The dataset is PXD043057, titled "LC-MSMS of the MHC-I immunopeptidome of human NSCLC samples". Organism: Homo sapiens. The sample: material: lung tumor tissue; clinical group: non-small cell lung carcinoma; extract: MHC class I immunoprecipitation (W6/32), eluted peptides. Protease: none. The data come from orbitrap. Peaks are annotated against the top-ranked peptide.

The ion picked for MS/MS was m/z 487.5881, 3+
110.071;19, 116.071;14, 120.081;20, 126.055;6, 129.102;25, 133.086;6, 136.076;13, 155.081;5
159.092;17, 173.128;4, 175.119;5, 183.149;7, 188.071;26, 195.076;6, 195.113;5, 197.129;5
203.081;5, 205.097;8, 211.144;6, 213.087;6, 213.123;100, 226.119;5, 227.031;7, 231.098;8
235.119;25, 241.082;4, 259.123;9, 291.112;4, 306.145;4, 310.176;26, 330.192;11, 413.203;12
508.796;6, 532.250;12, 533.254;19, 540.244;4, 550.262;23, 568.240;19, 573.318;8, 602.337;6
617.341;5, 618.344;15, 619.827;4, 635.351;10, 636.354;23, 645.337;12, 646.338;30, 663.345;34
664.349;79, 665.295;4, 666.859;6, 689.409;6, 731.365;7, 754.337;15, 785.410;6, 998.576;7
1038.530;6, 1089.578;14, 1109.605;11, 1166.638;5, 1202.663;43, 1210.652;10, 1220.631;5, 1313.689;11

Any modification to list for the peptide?
Nope.

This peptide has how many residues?
Its length is 11 residues.

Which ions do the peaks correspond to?
159.092 (W immonium); 205.097 (y1); 231.098 (a2); 241.082 (b2-H2O); 306.145 (y2); 619.827 (b10-H2O(2+)); 689.409 (y5); 754.337 (b6-H2O); 1038.530 (b8-H2O); 1089.578 (y8); 1202.663 (y9); 1313.689 (y10-H2O)

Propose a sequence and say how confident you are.
EELERDKRVTW
Conf.: 99%